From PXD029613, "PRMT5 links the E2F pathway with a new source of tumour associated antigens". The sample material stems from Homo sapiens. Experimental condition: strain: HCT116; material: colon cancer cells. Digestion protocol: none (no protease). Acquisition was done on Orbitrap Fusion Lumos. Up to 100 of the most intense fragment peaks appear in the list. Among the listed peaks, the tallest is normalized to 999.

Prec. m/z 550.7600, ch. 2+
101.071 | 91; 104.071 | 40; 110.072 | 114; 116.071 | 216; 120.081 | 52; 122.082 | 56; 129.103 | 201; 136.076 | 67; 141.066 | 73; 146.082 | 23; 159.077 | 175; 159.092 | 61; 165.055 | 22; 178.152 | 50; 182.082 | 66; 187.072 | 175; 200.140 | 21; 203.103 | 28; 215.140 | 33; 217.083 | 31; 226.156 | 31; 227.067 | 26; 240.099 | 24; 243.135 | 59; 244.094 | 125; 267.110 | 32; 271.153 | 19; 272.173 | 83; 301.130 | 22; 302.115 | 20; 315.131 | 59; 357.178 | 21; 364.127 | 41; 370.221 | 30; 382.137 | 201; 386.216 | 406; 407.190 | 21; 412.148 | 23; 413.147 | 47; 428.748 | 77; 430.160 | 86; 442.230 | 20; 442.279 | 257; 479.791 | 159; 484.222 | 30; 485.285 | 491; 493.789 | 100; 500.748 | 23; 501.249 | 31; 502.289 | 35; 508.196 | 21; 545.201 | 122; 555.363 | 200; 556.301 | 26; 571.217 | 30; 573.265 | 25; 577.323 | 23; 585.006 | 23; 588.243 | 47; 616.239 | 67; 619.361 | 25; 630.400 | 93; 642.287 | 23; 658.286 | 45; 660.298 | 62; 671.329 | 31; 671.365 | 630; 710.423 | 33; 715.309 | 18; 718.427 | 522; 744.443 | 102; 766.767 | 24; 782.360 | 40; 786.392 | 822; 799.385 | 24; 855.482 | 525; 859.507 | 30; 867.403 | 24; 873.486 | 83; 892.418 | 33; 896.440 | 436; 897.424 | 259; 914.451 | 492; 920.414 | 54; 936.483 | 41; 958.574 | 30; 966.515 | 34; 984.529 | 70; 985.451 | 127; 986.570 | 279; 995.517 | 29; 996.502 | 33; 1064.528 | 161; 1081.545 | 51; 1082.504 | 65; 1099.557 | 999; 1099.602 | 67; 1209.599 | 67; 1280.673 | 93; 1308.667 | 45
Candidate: GEQDWVNRP [0.99]
Chemical formula: C47H69N15O16; Theoretical neutral mass: 1099.5047 Da; Error: +0.7 ppm; Organism: Homo sapiens; Order not shown by the fragments: G1-E2
Annotation:
101.071,imm(Q)
116.071,y(1)
159.077,a(2)
159.092,imm(W)
187.072,b(2)
244.094,QD internal
271.153,NR internal
272.173,y(2)
302.115,DW internal
315.131,b(3)
370.221,VNR internal
386.216,y(3)
412.148,b(4)-H2O
430.160,b(4)
484.222,b(8)-H2O^2+
485.285,y(4)
556.301,WVNR internal
588.243,a(5)
616.239,b(5)
671.365,y(5)
715.309,b(6)
786.392,y(6)
896.440,y(7)-H2O
897.424,y(7)-NH3
914.451,y(7)
985.451,b(8)
Probably co-isolated: DEHYIPRAV, 2+, precursor 550.28. Ions: b(3) 382.137, y(4) 442.279, b(4) 545.201, y(5) 555.363, b(5) 658.286, y(6) 718.427, y(7) 855.482, y(8) 984.529